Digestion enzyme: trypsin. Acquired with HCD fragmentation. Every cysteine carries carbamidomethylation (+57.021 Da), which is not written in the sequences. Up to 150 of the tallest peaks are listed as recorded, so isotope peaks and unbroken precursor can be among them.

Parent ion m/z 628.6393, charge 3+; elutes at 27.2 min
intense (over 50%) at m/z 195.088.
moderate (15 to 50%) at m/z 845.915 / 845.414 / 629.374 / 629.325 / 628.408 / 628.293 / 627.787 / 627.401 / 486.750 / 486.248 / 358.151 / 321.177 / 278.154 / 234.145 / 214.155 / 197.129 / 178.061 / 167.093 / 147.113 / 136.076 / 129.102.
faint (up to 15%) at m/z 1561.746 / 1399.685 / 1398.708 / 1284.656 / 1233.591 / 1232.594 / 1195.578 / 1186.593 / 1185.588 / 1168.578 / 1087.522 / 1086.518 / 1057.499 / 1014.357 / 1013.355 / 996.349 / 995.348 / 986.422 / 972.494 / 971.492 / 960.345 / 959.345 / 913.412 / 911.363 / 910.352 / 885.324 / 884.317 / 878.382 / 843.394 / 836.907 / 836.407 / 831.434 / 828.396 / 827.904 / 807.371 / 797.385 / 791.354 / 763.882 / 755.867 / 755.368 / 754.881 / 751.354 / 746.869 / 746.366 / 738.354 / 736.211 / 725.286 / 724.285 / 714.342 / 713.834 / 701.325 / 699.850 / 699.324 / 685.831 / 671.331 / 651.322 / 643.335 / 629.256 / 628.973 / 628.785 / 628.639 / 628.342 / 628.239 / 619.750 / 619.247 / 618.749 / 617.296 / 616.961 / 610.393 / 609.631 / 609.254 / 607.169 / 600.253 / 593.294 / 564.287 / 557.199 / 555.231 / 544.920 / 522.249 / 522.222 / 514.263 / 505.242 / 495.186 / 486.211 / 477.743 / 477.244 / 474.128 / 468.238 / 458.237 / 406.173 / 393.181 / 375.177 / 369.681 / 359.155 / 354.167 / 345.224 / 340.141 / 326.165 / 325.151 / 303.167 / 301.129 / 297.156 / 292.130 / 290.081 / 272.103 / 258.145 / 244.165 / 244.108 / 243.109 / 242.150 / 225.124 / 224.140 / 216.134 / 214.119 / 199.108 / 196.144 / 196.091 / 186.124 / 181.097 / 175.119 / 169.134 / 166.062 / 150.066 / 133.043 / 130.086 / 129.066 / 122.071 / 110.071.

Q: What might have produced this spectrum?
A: GHYQNVVDVREEHSSK
Confidence: confident, 99%

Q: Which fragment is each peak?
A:
- y1+, 147.113
- y2+, 234.145
- y3+, 321.177
- y4+, 458.237
- y8+, 971.492
- y8++, 486.248
- y9+, 1086.518
- y10+, 1185.588
- y10++, 593.294
- y11+, 1284.656
- y12+, 1398.708
- y12++, 699.850
- y13++, 763.882
- y14++, 845.414
- y15+++, 609.631
- b2+, 195.088
- b3+, 358.151
- b4+, 486.211
- b5+, 600.253
- b6+, 699.324
- b8+, 913.412
- b10+, 1168.578
- b12++, 713.834
- y1-H2O+, 129.102
- y1-NH3+, 130.086
- y2-H2O+, 216.134
- y3-H2O+, 303.167
- y8-H2O++, 477.244
- y13-H2O++, 754.881
- y13-NH3++, 755.368
- y14-H2O++, 836.407
- b3-H2O+, 340.141
- a2+, 167.093
- a6+, 671.331
- prec+++, 628.639
- int. NV-CO, 186.124
- int. NV, 214.119
- int. QN, 243.109
- int. YQ, 292.130
- int. HY, 301.129
- int. YQN, 406.173
- int. YQNV, 505.242
- int. VREE, 514.263
- immonium H, 110.071
- immonium Y, 136.076
- b2+ 13C, 196.091
- b3+ 13C, 359.155
- y8-H2O++ 13C, 477.743
- y8++ 13C, 486.750
- prec+++ 13C, 628.973
- b12++ 13C, 714.342
- y13-NH3++ 13C, 755.867
- y14-H2O++ 13C, 836.907
- y14++ 13C, 845.915
- y8+ 13C, 972.494
- y9+ 13C, 1087.522
- y10+ 13C, 1186.593